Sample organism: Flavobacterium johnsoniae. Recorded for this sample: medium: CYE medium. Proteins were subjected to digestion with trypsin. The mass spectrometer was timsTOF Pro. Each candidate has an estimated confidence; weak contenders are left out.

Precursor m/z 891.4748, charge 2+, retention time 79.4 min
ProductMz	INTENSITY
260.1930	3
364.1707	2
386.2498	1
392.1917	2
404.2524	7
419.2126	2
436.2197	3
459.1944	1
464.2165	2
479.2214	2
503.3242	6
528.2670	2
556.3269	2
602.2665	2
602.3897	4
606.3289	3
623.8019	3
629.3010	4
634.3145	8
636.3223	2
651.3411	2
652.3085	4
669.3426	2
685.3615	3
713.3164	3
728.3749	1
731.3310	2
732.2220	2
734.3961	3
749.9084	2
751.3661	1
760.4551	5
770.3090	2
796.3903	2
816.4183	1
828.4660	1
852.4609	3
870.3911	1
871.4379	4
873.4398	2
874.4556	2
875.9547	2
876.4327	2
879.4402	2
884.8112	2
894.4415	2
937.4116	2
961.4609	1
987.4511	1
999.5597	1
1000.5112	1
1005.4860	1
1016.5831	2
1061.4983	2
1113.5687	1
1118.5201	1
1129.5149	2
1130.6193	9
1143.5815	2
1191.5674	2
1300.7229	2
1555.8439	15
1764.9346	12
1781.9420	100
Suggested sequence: EPGPTGINQQGTVVGSIK
Estimated confidence: almost certain, 99%
Modified residues: none
Theoretical neutral mass: 1780.9319 Da
Error: +1.7 ppm
Explained intensity: 62%
Bonds covered: 11 of 17
Protein: SusC-like TonB-dependent receptor (Fjoh_3882, A5FD25)
Position in protein: 806-823
Taxon: Flavobacterium johnsoniae
Order taken from the database: E1-P2, P4-T5, G6-I7, G11-T12, G15-S16, I17-K18
Annotation: y2 260.19, y4 404.25, b5-H2O 464.22, y5 503.32, y6 602.39, b7-H2O 634.31, y15^2+ 749.91, y8 760.46, b9-H2O 876.43, b9 894.44, y10-NH3 999.56, y10 1016.58, b11-H2O 1061.50, y11-NH3 1113.57, y11 1130.62, y13 1300.72, y16 1555.84, precursor 1781.94